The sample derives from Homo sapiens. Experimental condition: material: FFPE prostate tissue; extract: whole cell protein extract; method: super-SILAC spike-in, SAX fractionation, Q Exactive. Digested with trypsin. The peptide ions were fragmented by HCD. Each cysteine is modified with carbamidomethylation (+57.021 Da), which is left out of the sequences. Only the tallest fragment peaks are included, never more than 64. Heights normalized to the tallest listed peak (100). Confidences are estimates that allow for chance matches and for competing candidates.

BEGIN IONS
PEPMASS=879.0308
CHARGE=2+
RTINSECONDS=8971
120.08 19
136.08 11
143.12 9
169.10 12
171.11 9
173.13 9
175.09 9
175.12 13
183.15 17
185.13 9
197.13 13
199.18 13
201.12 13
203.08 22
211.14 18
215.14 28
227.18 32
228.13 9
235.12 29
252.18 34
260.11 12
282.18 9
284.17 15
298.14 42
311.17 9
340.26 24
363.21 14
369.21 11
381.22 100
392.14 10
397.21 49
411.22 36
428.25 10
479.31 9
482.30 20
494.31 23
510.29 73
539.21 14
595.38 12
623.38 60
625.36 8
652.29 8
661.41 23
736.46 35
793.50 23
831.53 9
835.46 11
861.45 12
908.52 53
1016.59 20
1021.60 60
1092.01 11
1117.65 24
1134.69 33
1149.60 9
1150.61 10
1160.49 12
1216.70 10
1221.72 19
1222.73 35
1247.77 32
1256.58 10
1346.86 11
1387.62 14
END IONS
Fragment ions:
| m/z | ion |
|---|---|
| 169.10 | int PA |
| 173.13 | int SI-CO |
| 183.15 | a2 |
| 199.18 | int LI-CO |
| 201.12 | int SI |
| 211.14 | b2 |
| 227.18 | int LI |
| 235.12 | int PH |
| 282.18 | b3 |
| 284.17 | y2 |
| 298.14 | int PAE |
| 340.26 | int LIL |
| 363.21 | y3-H2O |
| 381.22 | y3 |
| 397.21 | int PAEV |
| 411.22 | b4 |
| 482.30 | a5 |
| 494.31 | y4 |
| 510.29 | b5 |
| 595.38 | a6 |
| 623.38 | b6 |
| 736.46 | b7 |
| 793.50 | y7 |
| 831.53 | b8-H2O |
| 908.52 | y8 |
| 1021.60 | y9 |
| 1134.69 | y10 |
| 1247.77 | y11 |
Matches:
1) IPAEVLILN[Deamidated]SIVLPHK	confident, 99%
Elemental formula: C83H141N19O22
Calculated monoisotopic mass: 1756.0499 Da
Cleavages seen: 11 of 15
Protein: Mannose-1-phosphate guanylyltransferase regulatory subunit alpha (GMPPA, Q96IJ6)
Observed mass: 1756.047 Da
Order not fixed by the main ion series: I1-P2, S10-V12, H15-K16